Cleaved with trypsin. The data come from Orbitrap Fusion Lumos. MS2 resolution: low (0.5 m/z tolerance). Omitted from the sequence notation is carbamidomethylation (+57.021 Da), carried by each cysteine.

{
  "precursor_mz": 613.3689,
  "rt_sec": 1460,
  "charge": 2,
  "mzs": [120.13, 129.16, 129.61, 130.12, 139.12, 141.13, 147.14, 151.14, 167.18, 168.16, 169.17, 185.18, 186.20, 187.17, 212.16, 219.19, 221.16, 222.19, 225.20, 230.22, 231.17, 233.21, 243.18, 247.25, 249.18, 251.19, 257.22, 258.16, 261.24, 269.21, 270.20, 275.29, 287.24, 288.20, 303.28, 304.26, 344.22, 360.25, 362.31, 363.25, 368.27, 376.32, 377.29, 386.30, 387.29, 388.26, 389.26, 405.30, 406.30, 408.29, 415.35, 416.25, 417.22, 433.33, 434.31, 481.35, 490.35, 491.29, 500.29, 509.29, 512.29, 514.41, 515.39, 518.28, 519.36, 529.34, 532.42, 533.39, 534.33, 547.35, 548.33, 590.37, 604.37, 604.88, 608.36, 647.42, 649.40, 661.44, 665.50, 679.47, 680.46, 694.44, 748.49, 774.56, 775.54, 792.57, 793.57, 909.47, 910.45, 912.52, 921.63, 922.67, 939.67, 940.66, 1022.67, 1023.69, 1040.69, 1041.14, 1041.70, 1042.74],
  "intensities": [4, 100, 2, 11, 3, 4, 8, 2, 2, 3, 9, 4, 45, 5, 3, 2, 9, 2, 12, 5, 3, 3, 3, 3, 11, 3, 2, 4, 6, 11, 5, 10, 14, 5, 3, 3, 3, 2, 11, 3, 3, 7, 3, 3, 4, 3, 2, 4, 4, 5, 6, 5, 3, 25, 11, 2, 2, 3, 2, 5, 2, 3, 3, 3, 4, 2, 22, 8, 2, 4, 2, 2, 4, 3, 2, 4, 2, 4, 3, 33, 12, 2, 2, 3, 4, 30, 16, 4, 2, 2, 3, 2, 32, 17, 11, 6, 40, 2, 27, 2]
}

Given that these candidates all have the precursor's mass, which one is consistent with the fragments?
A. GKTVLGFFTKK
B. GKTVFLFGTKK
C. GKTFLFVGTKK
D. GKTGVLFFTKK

It is C, GKTFLFVGTKK. Tally of matched b and y ions: 8 for A, 11 for B, 14 for C and 9 for D.

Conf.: 99%
Identified fragments: [(147.14, "y1"), (275.29, "y2"), (376.32, "y3"), (433.33, "y4"), (532.42, "y5"), (679.47, "y6"), (792.57, "y7"), (939.67, "y8"), (1040.69, "y9"), (186.20, "b2"), (287.24, "b3"), (434.31, "b4"), (547.35, "b5"), (694.44, "b6"), (793.57, "b7"), (129.16, "y1-H2O"), (257.22, "y2-H2O"), (415.35, "y4-H2O"), (514.41, "y5-H2O"), (661.44, "y6-H2O"), (774.56, "y7-H2O"), (921.63, "y8-H2O"), (1022.67, "y9-H2O"), (168.16, "b2-H2O"), (169.17, "b2-NH3"), (269.21, "b3-H2O"), (529.34, "b5-H2O"), (519.36, "a5"), (120.13, "immonium F"), (533.39, "y5 iso1"), (548.33, "b5 iso1"), (680.46, "y6 iso1"), (940.66, "y8 iso1")]